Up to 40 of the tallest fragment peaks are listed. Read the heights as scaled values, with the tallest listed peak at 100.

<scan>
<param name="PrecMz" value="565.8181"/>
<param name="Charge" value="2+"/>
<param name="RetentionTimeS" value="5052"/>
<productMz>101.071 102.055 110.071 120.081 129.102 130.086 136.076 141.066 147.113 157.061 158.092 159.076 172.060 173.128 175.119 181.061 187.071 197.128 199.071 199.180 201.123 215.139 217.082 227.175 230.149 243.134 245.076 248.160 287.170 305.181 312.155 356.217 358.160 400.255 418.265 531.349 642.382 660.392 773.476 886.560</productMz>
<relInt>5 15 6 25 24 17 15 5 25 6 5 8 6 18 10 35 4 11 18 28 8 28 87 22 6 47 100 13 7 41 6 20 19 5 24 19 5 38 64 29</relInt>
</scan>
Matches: {"DEILEIIGTK": 0.99}
Theoretical neutral mass: 1129.6231 Da; Mass error: -1.2 ppm; Backbone bonds with an ion: 8 of 9; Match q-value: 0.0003; From protein: Density-regulated protein (Bm14035, A0A0K0J012); Residues: 155-164; Organism: Brugia malayi; Observed mass: 1129.622 Da
Peak labels: 245.076 b2 | 217.082 a2 | 773.476 y7 | 243.134 internal EI | 305.181 y3 | 660.392 y6 | 886.560 y8 | 215.139 internal EI-CO | 199.180 internal IL-CO | 147.113 y1 | 418.265 y4 | 129.102 y1-H2O | 227.175 internal IL | 356.217 internal EIL | 531.349 y5 | 358.160 b3 | 130.086 y1-NH3 | 102.055 imm(E) | 248.160 y2 | 159.076 internal GT | 287.170 y3-H2O | 230.149 y2-H2O | 642.382 y6-H2O | 141.066 internal GT-H2O | 400.255 y4-H2O

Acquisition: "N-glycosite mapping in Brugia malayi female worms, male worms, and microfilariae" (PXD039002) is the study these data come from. Biological source: Brugia malayi. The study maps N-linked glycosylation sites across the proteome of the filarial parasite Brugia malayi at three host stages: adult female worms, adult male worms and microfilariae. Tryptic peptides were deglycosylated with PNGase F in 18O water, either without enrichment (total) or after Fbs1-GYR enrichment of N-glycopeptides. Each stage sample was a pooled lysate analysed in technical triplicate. Proteolytic enzyme: trypsin. Recorded with HCD fragmentation (instrument: Q Exactive).